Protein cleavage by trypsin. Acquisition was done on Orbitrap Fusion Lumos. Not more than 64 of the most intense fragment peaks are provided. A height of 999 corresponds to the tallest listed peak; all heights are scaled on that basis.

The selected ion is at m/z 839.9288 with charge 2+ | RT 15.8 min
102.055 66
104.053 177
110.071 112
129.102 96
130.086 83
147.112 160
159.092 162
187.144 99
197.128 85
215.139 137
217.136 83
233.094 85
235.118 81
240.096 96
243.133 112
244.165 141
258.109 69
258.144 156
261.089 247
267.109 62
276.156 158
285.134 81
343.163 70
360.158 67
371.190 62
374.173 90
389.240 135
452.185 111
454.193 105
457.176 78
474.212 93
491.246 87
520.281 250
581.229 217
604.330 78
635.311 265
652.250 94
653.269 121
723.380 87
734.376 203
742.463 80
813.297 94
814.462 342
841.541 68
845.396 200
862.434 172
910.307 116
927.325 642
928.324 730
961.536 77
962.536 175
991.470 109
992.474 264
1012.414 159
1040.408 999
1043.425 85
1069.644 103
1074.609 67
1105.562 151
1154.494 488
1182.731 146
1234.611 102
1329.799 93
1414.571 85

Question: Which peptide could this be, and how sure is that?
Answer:
1. WGETMIFPLIQSEK (0.99)

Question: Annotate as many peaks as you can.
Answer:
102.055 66 imm. E
104.053 177 imm. M
110.071 112 unassigned
129.102 96 y1-H2O
130.086 83 y1-NH3
147.112 160 y1
159.092 162 imm. W
187.144 99 unassigned
197.128 85 unassigned
215.139 137 unassigned
217.136 83 unassigned
233.094 85 unassigned
235.118 81 unassigned
240.096 96 unassigned
243.133 112 unassigned
244.165 141 unassigned
258.109 69 unassigned
258.144 156 y2-H2O
261.089 247 unassigned
267.109 62 unassigned
276.156 158 y2
285.134 81 unassigned
343.163 70 unassigned
360.158 67 unassigned
371.190 62 unassigned
374.173 90 unassigned
389.240 135 unassigned
452.185 111 unassigned
454.193 105 unassigned
457.176 78 unassigned
474.212 93 unassigned
491.246 87 y4
520.281 250 unassigned
581.229 217 unassigned
604.330 78 y5
635.311 265 unassigned
652.250 94 unassigned
653.269 121 unassigned
723.380 87 unassigned
734.376 203 unassigned
742.463 80 unassigned
813.297 94 unassigned
814.462 342 y7
841.541 68 unassigned
845.396 200 unassigned
862.434 172 unassigned
910.307 116 unassigned
927.325 642 unassigned
928.324 730 unassigned
961.536 77 y8
962.536 175 unassigned
991.470 109 unassigned
992.474 264 unassigned
1012.414 159 unassigned
1040.408 999 unassigned
1043.425 85 unassigned
1069.644 103 unassigned
1074.609 67 y9
1105.562 151 unassigned
1154.494 488 unassigned
1182.731 146 unassigned
1234.611 102 unassigned
1329.799 93 unassigned
1414.571 85 unassigned

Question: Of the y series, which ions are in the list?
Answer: y1, y2, y4, y5, y7, y8 and y9.

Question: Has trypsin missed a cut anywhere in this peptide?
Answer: No.

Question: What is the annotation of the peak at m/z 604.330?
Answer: The ion at m/z 604.330 is y5, corresponding to the last 5 residues (IQSEK), charge 1+.

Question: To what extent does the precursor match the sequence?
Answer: Theoretical m/z = 839.9291, thus error = -0.3 ppm.